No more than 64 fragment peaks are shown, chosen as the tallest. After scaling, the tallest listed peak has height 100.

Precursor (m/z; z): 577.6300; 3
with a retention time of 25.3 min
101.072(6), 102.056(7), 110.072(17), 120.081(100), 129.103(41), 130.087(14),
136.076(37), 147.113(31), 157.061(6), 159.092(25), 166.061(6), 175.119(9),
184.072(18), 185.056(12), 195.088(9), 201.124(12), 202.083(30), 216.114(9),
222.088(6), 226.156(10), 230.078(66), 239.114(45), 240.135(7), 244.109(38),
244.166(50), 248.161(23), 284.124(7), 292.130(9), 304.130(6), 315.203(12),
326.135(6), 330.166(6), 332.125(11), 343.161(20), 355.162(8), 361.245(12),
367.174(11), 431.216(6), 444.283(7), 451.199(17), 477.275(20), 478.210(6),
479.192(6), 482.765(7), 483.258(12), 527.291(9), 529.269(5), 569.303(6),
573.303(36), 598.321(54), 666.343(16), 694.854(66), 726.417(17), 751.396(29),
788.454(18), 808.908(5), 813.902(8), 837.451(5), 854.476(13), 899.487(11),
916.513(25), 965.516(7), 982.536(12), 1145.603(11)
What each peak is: 101.07 = Imm-Q, 129.10 = y1-H2O, 130.09 = y1-NH3, 136.08 = Imm-Y, 147.11 = y1, 159.09 = Imm-W, 202.08 = a2, 226.16 = y2-H2O, 230.08 = b2, 244.17 = y2, 315.20 = y3, 326.14 = b3-NH3, 343.16 = b3, 479.19 = int. WYQ(deam), 483.26 = int. Q(deam)QKP
Peptide call: NDLGWYQ(deam)QKPGKAPK - tentative, 40%; alternatively NDLGWYQQ(deam)KPGKAPK - speculative, 30%; alternatively NDLGWYQQKPGKAPK picked at isotope +1 - speculative, 20%

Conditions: The specimen is from Homo sapiens. Sample details: material: blood plasma; clinical group: obesity; extract: undepleted plasma digest. The digest was prepared with trypsin. MS/MS fragmentation: HCD.